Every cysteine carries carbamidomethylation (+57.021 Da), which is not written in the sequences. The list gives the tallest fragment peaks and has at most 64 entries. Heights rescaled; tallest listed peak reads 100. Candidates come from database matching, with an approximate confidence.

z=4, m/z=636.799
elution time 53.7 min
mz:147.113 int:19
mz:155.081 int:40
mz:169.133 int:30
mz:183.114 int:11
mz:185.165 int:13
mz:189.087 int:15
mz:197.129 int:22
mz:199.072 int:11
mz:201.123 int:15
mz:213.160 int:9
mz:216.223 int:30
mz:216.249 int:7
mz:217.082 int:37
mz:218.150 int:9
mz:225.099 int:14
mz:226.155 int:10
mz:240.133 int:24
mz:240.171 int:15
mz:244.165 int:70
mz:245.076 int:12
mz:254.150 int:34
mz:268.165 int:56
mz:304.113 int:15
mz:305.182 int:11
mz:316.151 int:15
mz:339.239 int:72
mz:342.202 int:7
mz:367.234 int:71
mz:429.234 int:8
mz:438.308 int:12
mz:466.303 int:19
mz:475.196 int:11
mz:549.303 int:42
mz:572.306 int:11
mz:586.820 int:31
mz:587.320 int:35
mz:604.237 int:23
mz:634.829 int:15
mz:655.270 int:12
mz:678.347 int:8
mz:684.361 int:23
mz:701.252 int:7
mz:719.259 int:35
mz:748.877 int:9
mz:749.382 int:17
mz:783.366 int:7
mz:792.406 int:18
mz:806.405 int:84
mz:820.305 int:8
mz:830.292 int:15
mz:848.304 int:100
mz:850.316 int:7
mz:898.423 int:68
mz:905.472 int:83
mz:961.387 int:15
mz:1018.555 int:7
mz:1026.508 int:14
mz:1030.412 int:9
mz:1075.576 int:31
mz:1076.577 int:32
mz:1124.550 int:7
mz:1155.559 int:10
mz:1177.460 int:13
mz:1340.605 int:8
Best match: HSSYEDELSEVLEKPNDQAEPK
Estimated confidence: almost certain, 99%
Competing matches: -
Explained intensity: 37% | Backbone bonds with an ion: 15 of 21 | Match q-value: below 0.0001 | Neutral mass: 2543.167 Da
Annotation: y1 147.113 | y2 244.165 | y5 572.306 | y8 898.423 | y9 1026.508 | y10 1155.559 | y11^2 634.829 | y12^2 684.361 | y13^2 748.877 | y14^2 792.406 | b2 225.099 | b4 475.196 | b5 604.237 | b6 719.259 | b7 848.304 | b8 961.387 | b10 1177.460 | y2-18 226.155 | y7-18 783.366 | b6-18 701.252 | b7-18 830.292 | b9-18 1030.412 | a7 820.305 | int SEV 316.151 | int EVL 342.202 | int LSEV 429.234 | int PNDQAE 655.270
Apparently also in the isolation window: VPGIVGAEPFSAK/2 at m/z 636.35, with b2 197.129 | y2 218.150 | b3 254.150 | y3 305.182 | b4 367.234 | b5 466.303 | y5 549.303 | y6 678.347 | y7 749.382 | y8 806.405 | y9 905.472 | y10 1018.555 | y11 1075.576

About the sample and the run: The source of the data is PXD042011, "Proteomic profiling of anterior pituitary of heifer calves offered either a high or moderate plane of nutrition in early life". The specimen is from Bos taurus. Sample details: material: anterior pituitary; time: 21 weeks of age. Proteins were subjected to digestion with trypsin. Which instrument and fragmentation? Q Exactive HF and HCD.